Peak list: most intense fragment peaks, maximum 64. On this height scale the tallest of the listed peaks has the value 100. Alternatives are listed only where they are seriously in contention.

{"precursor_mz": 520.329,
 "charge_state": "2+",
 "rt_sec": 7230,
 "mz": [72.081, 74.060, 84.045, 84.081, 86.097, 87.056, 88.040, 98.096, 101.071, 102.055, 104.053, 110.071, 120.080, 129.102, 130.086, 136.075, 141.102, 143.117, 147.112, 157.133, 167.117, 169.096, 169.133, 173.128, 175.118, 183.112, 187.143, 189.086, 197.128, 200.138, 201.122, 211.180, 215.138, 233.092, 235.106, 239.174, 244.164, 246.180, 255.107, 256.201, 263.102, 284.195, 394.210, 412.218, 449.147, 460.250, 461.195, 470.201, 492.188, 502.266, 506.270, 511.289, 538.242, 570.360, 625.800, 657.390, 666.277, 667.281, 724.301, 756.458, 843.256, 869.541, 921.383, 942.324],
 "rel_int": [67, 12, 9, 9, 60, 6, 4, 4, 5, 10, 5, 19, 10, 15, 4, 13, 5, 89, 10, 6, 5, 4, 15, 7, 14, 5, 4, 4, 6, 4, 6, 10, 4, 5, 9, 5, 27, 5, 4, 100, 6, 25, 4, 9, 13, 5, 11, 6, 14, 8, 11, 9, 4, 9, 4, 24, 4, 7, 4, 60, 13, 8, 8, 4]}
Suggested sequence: [Carbamidomethyl]-LIVSGPAVVK
Certainty: fairly high, 85%
Explained intensity: 56%
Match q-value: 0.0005
Neutral mass: 1038.643 Da
Order not fixed by the main ion series: G5-V8
Fragment assignments:
* 72.081 = immonium V
* 84.081 = immonium K-NH3
* 86.097 = immonium L/I
* 129.102 = y1-H2O
* 130.086 = y1-NH3
* 141.102 = int PA-CO
* 143.117 = a1
* 147.112 = y1
* 169.096 = int PA
* 246.180 = y2
* 256.201 = a2
* 284.195 = b2
* 570.360 = y6
* 657.390 = y7
* 756.458 = y8
* 869.541 = y9

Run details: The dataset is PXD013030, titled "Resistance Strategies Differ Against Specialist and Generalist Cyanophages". Conditions of this sample: organism: Synechococcus; treatment: cyanophage infection. For digestion, trypsin was used. Fragmentation by HCD; spectra measured on Q Exactive.